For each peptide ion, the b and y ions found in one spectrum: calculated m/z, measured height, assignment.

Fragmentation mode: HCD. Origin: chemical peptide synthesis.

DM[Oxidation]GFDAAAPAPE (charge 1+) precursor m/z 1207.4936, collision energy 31
- 245.113 (rel. int. 999) <y2>
- 263.070 (rel. int. 60) <b2>
- 316.150 (rel. int. 100) <y3>
- 320.091 (rel. int. 70) <b3>
- 413.203 (rel. int. 230) <y4>
- 467.159 (rel. int. 120) <b4>
- 484.240 (rel. int. 180) <y5>
- 582.186 (rel. int. 80) <b5>
- 653.224 (rel. int. 120) <b6>
- 724.261 (rel. int. 210) <b7>
- 795.298 (rel. int. 140) <b8>
- 963.388 (rel. int. 40) <b10>

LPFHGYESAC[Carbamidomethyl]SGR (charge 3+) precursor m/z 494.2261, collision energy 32
- 160.090 (rel. int. 10) <y3^2>
- 175.119 (rel. int. 80) <y1>
- 211.144 (rel. int. 30) <b2>
- 232.140 (rel. int. 110) <y2>
- 240.105 (rel. int. 130) <y4^2>
- 275.624 (rel. int. 40) <y5^2>
- 319.172 (rel. int. 480) <y3>
- 422.703 (rel. int. 40) <b7^2>
- 466.219 (rel. int. 30) <b8^2>
- 479.203 (rel. int. 999) <y4>
- 495.271 (rel. int. 30) <b4>
- 550.240 (rel. int. 390) <y5>
- 552.293 (rel. int. 30) <b5>
- 562.233 (rel. int. 539) <y10^2>
- 635.767 (rel. int. 110) <y11^2>
- 637.272 (rel. int. 559) <y6>
- 684.294 (rel. int. 320) <y12^2>
- 715.356 (rel. int. 70) <b6>
- 766.315 (rel. int. 170) <y7>
- 844.399 (rel. int. 80) <b7>
- 929.378 (rel. int. 90) <y8>
- 931.431 (rel. int. 50) <b8>
- 986.400 (rel. int. 480) <y9>
- 1002.468 (rel. int. 30) <b9>
- 1123.458 (rel. int. 90) <y10>
- 1270.527 (rel. int. 10) <y11>

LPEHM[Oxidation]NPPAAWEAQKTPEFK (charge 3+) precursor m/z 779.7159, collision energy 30
- 147.113 (rel. int. 363) <y1>
- 211.144 (rel. int. 136) <b2>
- 294.181 (rel. int. 999) <y2>
- 340.187 (rel. int. 91) <b3>
- 369.666 (rel. int. 136) <b6^2>
- 418.192 (rel. int. 182) <b7^2>
- 439.243 (rel. int. 91) <y7^2>
- 474.761 (rel. int. 318) <y8^2>
- 477.246 (rel. int. 91) <b4>
- 502.237 (rel. int. 318) <b9^2>
- 520.277 (rel. int. 863) <y4>
- 537.755 (rel. int. 409) <b10^2>
- 539.282 (rel. int. 136) <y9^2>
- 621.324 (rel. int. 500) <y5>
- 624.281 (rel. int. 136) <b5>
- 630.795 (rel. int. 182) <b11^2>
- 632.322 (rel. int. 454) <y10^2>
- 667.841 (rel. int. 136) <y11^2>
- 695.316 (rel. int. 272) <b12^2>
- 730.835 (rel. int. 45) <b13^2>
- 738.324 (rel. int. 500) <b6>
- 749.419 (rel. int. 363) <y6>
- 800.412 (rel. int. 726) <y14^2>
- 835.377 (rel. int. 136) <b7>
- 857.433 (rel. int. 227) <y15^2>
- 858.912 (rel. int. 136) <b15^2>
- 877.478 (rel. int. 363) <y7>
- 909.436 (rel. int. 272) <b16^2>
- 930.951 (rel. int. 136) <y16^2>
- 948.515 (rel. int. 772) <y8>
- 999.481 (rel. int. 182) <y17^2>
- 1003.467 (rel. int. 227) <b9>
- 1022.483 (rel. int. 409) <b18^2>
- 1064.002 (rel. int. 136) <y18^2>
- 1074.504 (rel. int. 590) <b10>
- 1077.557 (rel. int. 500) <y9>
- 1096.017 (rel. int. 45) <b19^2>
- 1260.583 (rel. int. 136) <b11>
- 1263.637 (rel. int. 227) <y10>
- 1334.674 (rel. int. 91) <y11>
- 1460.663 (rel. int. 91) <b13>

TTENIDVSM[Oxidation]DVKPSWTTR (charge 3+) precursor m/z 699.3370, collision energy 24
- 203.103 (rel. int. 340) <b2>
- 332.145 (rel. int. 50) <b3>
- 374.193 (rel. int. 30) <y6^2>
- 438.240 (rel. int. 30) <y7^2>
- 446.188 (rel. int. 100) <b4>
- 487.775 (rel. int. 30) <y8^2>
- 559.272 (rel. int. 100) <b5>
- 618.806 (rel. int. 40) <y10^2>
- 662.322 (rel. int. 300) <y11^2>
- 674.299 (rel. int. 20) <b6>
- 711.856 (rel. int. 180) <y12^2>
- 747.378 (rel. int. 190) <y6>
- 769.369 (rel. int. 999) <y13^2>
- 773.368 (rel. int. 20) <b7>
- 825.911 (rel. int. 290) <y14^2>
- 875.473 (rel. int. 40) <y7>
- 882.933 (rel. int. 480) <y15^2>
- 947.454 (rel. int. 689) <y16^2>
- 974.542 (rel. int. 40) <y8>
- 997.978 (rel. int. 50) <y17^2>
- 1323.636 (rel. int. 20) <y11>

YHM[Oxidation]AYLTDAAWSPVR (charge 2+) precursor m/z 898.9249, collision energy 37
- 175.119 (rel. int. 150) <y1>
- 301.130 (rel. int. 999) <b2>
- 371.240 (rel. int. 100) <y3>
- 448.165 (rel. int. 170) <b3>
- 458.272 (rel. int. 100) <y4>
- 519.202 (rel. int. 80) <b4>
- 644.352 (rel. int. 70) <y5>
- 682.265 (rel. int. 20) <b5>
- 715.389 (rel. int. 80) <y6>
- 786.426 (rel. int. 579) <y7>
- 795.349 (rel. int. 20) <b6>
- 901.453 (rel. int. 160) <y8>
- 1002.500 (rel. int. 300) <y9>
- 1011.424 (rel. int. 10) <b8>
- 1115.584 (rel. int. 320) <y10>
- 1278.648 (rel. int. 310) <y11>
- 1349.685 (rel. int. 450) <y12>
- 1496.720 (rel. int. 20) <y13>

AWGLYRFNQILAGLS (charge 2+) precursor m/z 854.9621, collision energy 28
- 219.134 (rel. int. 210) <y2>
- 258.124 (rel. int. 170) <b2>
- 276.155 (rel. int. 90) <y3>
- 315.145 (rel. int. 140) <b3>
- 347.193 (rel. int. 200) <y4>
- 428.229 (rel. int. 60) <b4>
- 460.277 (rel. int. 140) <y5>
- 504.756 (rel. int. 20) <b8^2>
- 568.785 (rel. int. 999) <b9^2>
- 573.361 (rel. int. 30) <y6>
- 591.293 (rel. int. 20) <b5>
- 625.327 (rel. int. 819) <b10^2>
- 681.870 (rel. int. 340) <b11^2>
- 701.419 (rel. int. 10) <y7>
- 717.388 (rel. int. 180) <b12^2>
- 745.899 (rel. int. 320) <b13^2>
- 747.394 (rel. int. 70) <b6>
- 802.441 (rel. int. 20) <b14^2>
- 894.462 (rel. int. 40) <b7>
- 1008.505 (rel. int. 80) <b8>
- 1118.632 (rel. int. 30) <y10>
- 1136.564 (rel. int. 340) <b9>
- 1249.648 (rel. int. 509) <b10>
- 1281.695 (rel. int. 50) <y11>
- 1362.732 (rel. int. 420) <b11>
- 1433.769 (rel. int. 180) <b12>
- 1451.801 (rel. int. 60) <y13>
- 1490.790 (rel. int. 310) <b13>

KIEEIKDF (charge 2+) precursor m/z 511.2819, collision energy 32
- 166.086 (rel. int. 519) <y1>
- 242.186 (rel. int. 559) <b2>
- 281.113 (rel. int. 679) <y2>
- 326.171 (rel. int. 40) <y5^2>
- 371.229 (rel. int. 200) <b3>
- 409.208 (rel. int. 999) <y3>
- 428.742 (rel. int. 559) <b7^2>
- 500.271 (rel. int. 280) <b4>
- 522.292 (rel. int. 360) <y4>
- 613.356 (rel. int. 599) <b5>
- 651.335 (rel. int. 160) <y5>
- 741.451 (rel. int. 240) <b6>
- 780.377 (rel. int. 679) <y6>
- 856.477 (rel. int. 120) <b7>
- 893.461 (rel. int. 440) <y7>

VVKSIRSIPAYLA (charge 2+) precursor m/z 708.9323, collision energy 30
- 199.144 (rel. int. 160) <b2>
- 203.139 (rel. int. 559) <y2>
- 366.202 (rel. int. 70) <y3>
- 414.271 (rel. int. 60) <b4>
- 442.290 (rel. int. 110) <b8^2>
- 490.816 (rel. int. 50) <b9^2>
- 526.335 (rel. int. 480) <b10^2>
- 534.292 (rel. int. 360) <y5>
- 607.866 (rel. int. 999) <b11^2>
- 609.864 (rel. int. 110) <y11^2>
- 659.398 (rel. int. 30) <y12^2>
- 664.408 (rel. int. 290) <b12^2>
- 770.488 (rel. int. 60) <b7>
- 883.572 (rel. int. 639) <b8>
- 890.509 (rel. int. 50) <y8>
- 1003.594 (rel. int. 70) <y9>
- 1051.662 (rel. int. 549) <b10>
- 1090.625 (rel. int. 240) <y10>
- 1214.726 (rel. int. 939) <b11>
- 1218.720 (rel. int. 180) <y11>

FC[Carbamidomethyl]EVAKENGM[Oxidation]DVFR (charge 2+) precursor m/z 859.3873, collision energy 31
- 175.119 (rel. int. 193) <y1>
- 308.106 (rel. int. 677) <b2>
- 322.187 (rel. int. 64) <y2>
- 421.256 (rel. int. 290) <y3>
- 437.149 (rel. int. 999) <b3>
- 536.217 (rel. int. 258) <b4>
- 556.264 (rel. int. 64) <y9^2>
- 591.782 (rel. int. 64) <y10^2>
- 607.254 (rel. int. 64) <b5>
- 641.316 (rel. int. 129) <y11^2>
- 740.340 (rel. int. 129) <y6>
- 785.853 (rel. int. 193) <y13^2>
- 854.383 (rel. int. 258) <y7>
- 864.392 (rel. int. 32) <b7>
- 983.425 (rel. int. 548) <y8>
- 1111.520 (rel. int. 387) <y9>
- 1182.557 (rel. int. 516) <y10>
- 1410.668 (rel. int. 129) <y12>

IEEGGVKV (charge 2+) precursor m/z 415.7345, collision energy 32
- 118.086 (rel. int. 380) <y1>
- 243.134 (rel. int. 300) <b2>
- 246.181 (rel. int. 999) <y2>
- 345.250 (rel. int. 80) <y3>
- 402.271 (rel. int. 40) <y4>
- 459.293 (rel. int. 280) <y5>
- 588.335 (rel. int. 509) <y6>
- 713.383 (rel. int. 160) <b7>
- 717.378 (rel. int. 849) <y7>

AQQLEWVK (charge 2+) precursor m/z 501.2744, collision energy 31
- 147.113 (rel. int. 490) <y1>
- 200.103 (rel. int. 809) <b2>
- 246.181 (rel. int. 250) <y2>
- 328.162 (rel. int. 170) <b3>
- 432.261 (rel. int. 460) <y3>
- 561.303 (rel. int. 390) <y4>
- 674.387 (rel. int. 599) <y5>
- 802.446 (rel. int. 999) <y6>

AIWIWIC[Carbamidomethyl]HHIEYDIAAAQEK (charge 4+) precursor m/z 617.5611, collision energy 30
- 147.113 (rel. int. 34) <y1>
- 185.128 (rel. int. 80) <b2>
- 273.648 (rel. int. 46) <y5^2>
- 276.155 (rel. int. 115) <y2>
- 309.166 (rel. int. 57) <y6^2>
- 371.208 (rel. int. 195) <b3>
- 404.214 (rel. int. 80) <y3>
- 475.251 (rel. int. 413) <y4>
- 484.292 (rel. int. 80) <b4>
- 546.288 (rel. int. 723) <y5>
- 609.305 (rel. int. 46) <b9^2>
- 617.325 (rel. int. 987) <y6>
- 665.848 (rel. int. 34) <b10^2>
- 670.371 (rel. int. 46) <b5>
- 730.369 (rel. int. 126) <b11^2>
- 731.363 (rel. int. 34) <b18^3>
- 761.705 (rel. int. 23) <y18^3>
- 811.900 (rel. int. 57) <b12^2>
- 842.891 (rel. int. 34) <y14^2>
- 869.414 (rel. int. 999) <b13^2>
- 899.433 (rel. int. 34) <y15^2>
- 925.956 (rel. int. 138) <b14^2>
- 961.475 (rel. int. 46) <b15^2>
- 992.473 (rel. int. 92) <y16^2>

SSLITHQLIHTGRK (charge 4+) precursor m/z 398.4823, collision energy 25
- 147.113 (rel. int. 83) <y1>
- 175.071 (rel. int. 250) <b2>
- 231.145 (rel. int. 28) <y4^2>
- 299.675 (rel. int. 111) <y5^2>
- 360.235 (rel. int. 55) <y3>
- 363.881 (rel. int. 166) <y9^3>
- 397.563 (rel. int. 500) <y10^3>
- 411.231 (rel. int. 83) <b11^3>
- 412.759 (rel. int. 28) <y7^2>
- 435.258 (rel. int. 555) <y11^3>
- 461.283 (rel. int. 222) <y4>
- 472.953 (rel. int. 777) <y12^3>
- 476.788 (rel. int. 139) <y8^2>
- 482.272 (rel. int. 55) <b13^3>
- 501.963 (rel. int. 444) <y13^3>
- 545.317 (rel. int. 389) <y9^2>
- 595.841 (rel. int. 999) <y10^2>
- 598.342 (rel. int. 166) <y5>
- 652.383 (rel. int. 333) <y11^2>
- 711.426 (rel. int. 55) <y6>
- 824.510 (rel. int. 55) <y7>
- 952.569 (rel. int. 55) <y8>